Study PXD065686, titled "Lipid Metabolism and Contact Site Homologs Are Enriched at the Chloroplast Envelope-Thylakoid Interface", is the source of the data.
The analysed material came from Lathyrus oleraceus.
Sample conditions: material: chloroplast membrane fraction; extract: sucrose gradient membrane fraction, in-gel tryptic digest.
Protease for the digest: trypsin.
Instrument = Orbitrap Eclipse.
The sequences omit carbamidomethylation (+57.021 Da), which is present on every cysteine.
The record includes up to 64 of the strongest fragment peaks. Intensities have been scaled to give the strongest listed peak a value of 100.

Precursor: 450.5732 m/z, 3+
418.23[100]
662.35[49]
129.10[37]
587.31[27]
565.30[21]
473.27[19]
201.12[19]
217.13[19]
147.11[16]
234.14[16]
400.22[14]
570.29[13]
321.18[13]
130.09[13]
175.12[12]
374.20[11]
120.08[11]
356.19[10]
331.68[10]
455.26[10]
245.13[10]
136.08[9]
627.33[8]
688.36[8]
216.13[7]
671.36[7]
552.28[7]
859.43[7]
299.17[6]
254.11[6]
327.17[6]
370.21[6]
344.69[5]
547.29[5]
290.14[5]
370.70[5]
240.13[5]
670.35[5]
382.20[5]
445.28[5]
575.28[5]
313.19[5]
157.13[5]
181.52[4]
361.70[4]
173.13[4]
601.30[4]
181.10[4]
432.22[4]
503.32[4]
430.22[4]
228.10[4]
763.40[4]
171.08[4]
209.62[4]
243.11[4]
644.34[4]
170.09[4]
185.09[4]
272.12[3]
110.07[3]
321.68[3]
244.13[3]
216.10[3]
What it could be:
#1 KSGTVNTPFPSSK (high)
Elemental formula: C59H96N16O20; Calculated mass: 1348.6987 Da; Mass error: -0.7 ppm; Share of listed intensity explained: 79%; Backbone bonds with an ion: 10 of 12; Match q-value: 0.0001; From protein: Uncharacterized protein (KIW84_043425, A0A9D5ARS8); Taxon: Pisum sativum; Precursor neutral mass: 1348.698 Da; Residues whose order the peaks leave open: K1-S2, G3-T4
Peak identities: y4+ at 418.23; y6+ at 662.35; y1-H2O+ at 129.10; b6+ at 587.31; y5+ at 565.30; b5+ at 473.27; int(TV) at 201.12; int(PF-CO) at 217.13; y1+ at 147.11; y2+ at 234.14; y4-H2O+ at 400.22; b6-NH3+ at 570.29; y3+ at 321.18; y1-NH3+ at 130.09; b4+ at 374.20; imm. F at 120.08; b4-H2O+ at 356.19; y6++ at 331.68; b5-H2O+ at 455.26; int(PF) at 245.13; b7+ at 688.36; b2+ at 216.13; y8-H2O+ at 859.43; int(PSS-H2O) at 254.11; b7++ at 344.69; y5-H2O+ at 547.29; b7-H2O+ at 670.35; y7++ at 382.20; a5+ at 445.28; int(TV-CO) at 173.13; y8-H2O++ at 430.22; y7+ at 763.40; y4++ at 209.62; y6-H2O+ at 644.34; int(PS) at 185.09; int(PSS) at 272.12; int(NT) at 216.10